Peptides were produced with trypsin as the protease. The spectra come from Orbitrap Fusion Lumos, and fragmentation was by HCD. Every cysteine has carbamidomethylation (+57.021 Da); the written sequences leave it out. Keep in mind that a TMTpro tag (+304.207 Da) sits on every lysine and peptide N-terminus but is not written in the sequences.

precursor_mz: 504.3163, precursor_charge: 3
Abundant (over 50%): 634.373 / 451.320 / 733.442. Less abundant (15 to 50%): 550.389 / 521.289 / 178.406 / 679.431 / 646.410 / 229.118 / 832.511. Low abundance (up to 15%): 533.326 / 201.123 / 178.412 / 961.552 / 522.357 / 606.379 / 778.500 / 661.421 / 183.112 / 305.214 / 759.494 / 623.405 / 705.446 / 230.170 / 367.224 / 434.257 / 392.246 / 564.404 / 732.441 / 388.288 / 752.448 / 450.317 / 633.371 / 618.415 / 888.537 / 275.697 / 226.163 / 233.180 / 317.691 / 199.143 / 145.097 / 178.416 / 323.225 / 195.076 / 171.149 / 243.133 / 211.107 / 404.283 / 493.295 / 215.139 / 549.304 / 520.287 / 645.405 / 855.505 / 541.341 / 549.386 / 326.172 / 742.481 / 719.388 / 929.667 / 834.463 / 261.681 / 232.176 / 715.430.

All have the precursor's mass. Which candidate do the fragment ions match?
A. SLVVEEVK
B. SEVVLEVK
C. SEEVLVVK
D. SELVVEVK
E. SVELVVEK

Candidate D, SELVVEVK. Totals of matched b and y ions: 8 for A, 9 for B, 7 for C, 12 for D and 7 for E.

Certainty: 99%
Labelled peaks:
internal VV-CO: 171.15
internal VV: 199.14
internal VE-CO: 201.12
internal VE-H2O: 211.11
internal EL-CO: 215.14
y1++: 226.16
internal VE: 229.12
internal EL: 243.13
y2++: 275.70
tag ion: 305.21
b1+: 392.25
y1+: 451.32
a2+: 493.30
b2+: 521.29
y2+: 550.39
a3+: 606.38
b3+: 634.37
y3-H2O+: 661.42
y3+: 679.43
a4+: 705.45
b4-H2O+: 715.43
b4+: 733.44
y4+: 778.50
b5+: 832.51
b6+: 961.55